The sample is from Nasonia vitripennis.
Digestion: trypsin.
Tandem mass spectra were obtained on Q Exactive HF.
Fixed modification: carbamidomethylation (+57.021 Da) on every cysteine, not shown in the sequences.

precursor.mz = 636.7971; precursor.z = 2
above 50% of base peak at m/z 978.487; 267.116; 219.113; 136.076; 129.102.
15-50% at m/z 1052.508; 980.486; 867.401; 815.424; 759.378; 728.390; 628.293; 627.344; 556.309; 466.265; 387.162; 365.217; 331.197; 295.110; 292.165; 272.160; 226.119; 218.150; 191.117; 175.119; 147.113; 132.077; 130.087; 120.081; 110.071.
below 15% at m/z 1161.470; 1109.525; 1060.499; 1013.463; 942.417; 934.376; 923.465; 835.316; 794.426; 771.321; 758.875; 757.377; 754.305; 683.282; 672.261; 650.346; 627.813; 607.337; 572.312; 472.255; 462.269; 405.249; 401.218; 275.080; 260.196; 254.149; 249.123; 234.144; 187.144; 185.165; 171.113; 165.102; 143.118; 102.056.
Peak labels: y1 at 147.113, y2 at 234.144, y3 at 331.197, y5 at 556.309, y6 at 627.344, y7 at 728.390, y8 at 815.424, y9 at 978.487, y10 at 1109.525, b2 at 295.110, y1-H2O at 129.102, y1-NH3 at 130.087, a2 at 267.116, Imm-Y at 136.076
Peptide call: YMYSTAPQPSK (0.99)
Mods: none; Error: -4.7 ppm; Matched intensity: 45%; Organism: Nasonia vitripennis; Neutral mass: 1271.580 Da; Order not shown by the fragments: P7-Q8